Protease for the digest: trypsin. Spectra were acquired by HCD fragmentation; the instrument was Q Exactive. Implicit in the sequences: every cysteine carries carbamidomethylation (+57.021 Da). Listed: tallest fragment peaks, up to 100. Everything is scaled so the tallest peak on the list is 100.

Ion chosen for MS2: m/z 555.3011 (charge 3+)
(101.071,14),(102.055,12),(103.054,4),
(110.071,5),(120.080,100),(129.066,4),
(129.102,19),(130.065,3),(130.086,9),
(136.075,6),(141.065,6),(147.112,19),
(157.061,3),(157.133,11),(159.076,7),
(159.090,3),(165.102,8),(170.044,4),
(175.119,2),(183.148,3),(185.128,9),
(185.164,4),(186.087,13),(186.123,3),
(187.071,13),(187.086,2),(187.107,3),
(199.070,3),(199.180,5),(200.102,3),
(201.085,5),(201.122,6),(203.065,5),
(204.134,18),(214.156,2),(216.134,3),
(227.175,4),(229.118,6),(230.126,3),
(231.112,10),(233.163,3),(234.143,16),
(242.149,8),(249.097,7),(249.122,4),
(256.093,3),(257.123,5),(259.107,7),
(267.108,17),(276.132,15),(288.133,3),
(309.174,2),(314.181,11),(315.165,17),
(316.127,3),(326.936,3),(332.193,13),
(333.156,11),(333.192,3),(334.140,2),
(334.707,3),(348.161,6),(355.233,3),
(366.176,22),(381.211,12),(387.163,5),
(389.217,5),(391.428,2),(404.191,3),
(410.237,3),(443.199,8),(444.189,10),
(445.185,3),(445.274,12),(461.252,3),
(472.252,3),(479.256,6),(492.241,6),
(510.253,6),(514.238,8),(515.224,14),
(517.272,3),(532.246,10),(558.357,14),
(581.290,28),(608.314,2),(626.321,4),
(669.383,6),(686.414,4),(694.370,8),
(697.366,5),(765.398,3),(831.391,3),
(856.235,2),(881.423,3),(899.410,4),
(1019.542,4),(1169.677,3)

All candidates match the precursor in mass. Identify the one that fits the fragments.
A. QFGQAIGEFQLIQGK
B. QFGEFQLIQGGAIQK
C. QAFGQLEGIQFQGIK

Candidate A. Matched b and y ions: 11 for A, 3 for B and 7 for C.

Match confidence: firm, 99%
Peak labels:
- 101.071: a(1)
- 102.055: immonium E
- 120.080: immonium F
- 129.102: y(1)-H2O
- 130.086: y(1)-NH3
- 147.112: y(1)
- 157.133: internal AI-CO
- 159.076: internal GE-CO
- 185.128: internal AI
- 186.087: internal GQ
- 186.123: y(2)-H2O
- 187.071: internal GE
- 187.107: y(2)-NH3
- 199.180: internal LI-CO
- 200.102: internal QA
- 204.134: y(2)
- 227.175: internal LI
- 242.149: internal QL
- 257.123: internal GQA
- 259.107: b(2)-NH3
- 276.132: b(2)
- 314.181: y(3)-H2O
- 315.165: y(3)-NH3
- 316.127: b(3)-NH3
- 332.193: y(3)
- 333.156: b(3)
- 334.140: internal GEF
- 355.233: internal QLI
- 389.217: internal FQL
- 404.191: internal FGQA
- 443.199: b(4)-H2O
- 444.189: b(4)-NH3
- 445.274: y(4)
- 514.238: b(5)-H2O
- 515.224: b(5)-NH3
- 532.246: b(5)
- 558.357: y(5)
- 669.383: y(6)-NH3
- 686.414: y(6)
- 831.391: b(8)
- 1019.542: y(9)